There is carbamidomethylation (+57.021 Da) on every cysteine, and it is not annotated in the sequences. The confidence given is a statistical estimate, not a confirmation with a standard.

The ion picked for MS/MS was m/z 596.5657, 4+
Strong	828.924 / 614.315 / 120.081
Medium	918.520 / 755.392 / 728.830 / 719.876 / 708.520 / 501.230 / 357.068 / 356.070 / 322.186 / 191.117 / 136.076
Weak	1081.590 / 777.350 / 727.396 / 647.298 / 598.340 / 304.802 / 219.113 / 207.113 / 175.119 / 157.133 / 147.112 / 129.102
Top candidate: KDEQLIFAEDLYDKLTSAGVK - 0.90
Modified residues: none; Calculated mass: 2382.2319 Da; Precursor mass error: +0.8 ppm; Share of listed intensity explained: 68%; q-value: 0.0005; From protein: Proline--tRNA ligase (proS, B9LA07); Position in protein: 489-509
Explained peaks:
147.112,y1
918.520,y9
1081.590,y10
719.876,y13 2+
755.392,y14 2+
828.924,y15 2+
501.230,b4
614.315,b5
727.396,b6
129.102,y1-H2O
191.117,FA-CO internal
219.113,FA internal
120.081,imm(F)
136.076,imm(Y)

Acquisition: Origin (species): Nautilia sp. PV-1. Sample conditions: strain: PV-1; material: cells; genome: NZ_CP026530. Cleaved with trypsin. Measured on Q Exactive HF.